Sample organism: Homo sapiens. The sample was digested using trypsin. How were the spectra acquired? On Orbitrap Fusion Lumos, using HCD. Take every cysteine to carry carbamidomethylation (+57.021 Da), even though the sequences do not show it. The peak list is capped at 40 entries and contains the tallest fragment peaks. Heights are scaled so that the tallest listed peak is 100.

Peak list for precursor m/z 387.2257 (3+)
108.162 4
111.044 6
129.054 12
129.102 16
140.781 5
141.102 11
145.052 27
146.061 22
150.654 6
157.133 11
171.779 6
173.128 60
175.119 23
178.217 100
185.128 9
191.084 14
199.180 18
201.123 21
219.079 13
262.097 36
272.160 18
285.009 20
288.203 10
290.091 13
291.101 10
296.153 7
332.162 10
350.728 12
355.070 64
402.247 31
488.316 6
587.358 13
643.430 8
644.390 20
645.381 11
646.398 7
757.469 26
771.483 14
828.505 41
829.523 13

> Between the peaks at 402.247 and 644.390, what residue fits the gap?
It works out to 242.143, which fits lysine (K) with a diglycine remnant of ubiquitin (residue mass 242.138).

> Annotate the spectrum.
m/z 175.119: y1+
m/z 191.084: a2+
m/z 219.079: b2+
m/z 272.160: int SLA
m/z 288.203: y2+
m/z 332.162: b3+
m/z 402.247: y3+
m/z 644.390: y4+
m/z 757.469: y5+
m/z 828.505: y6+

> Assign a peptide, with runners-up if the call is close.
MSLALK(gg)NIR
Match confidence: 99%
Other candidates: none in contention

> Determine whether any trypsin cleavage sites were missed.
Zero missed sites.

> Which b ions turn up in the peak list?
b2 and b3.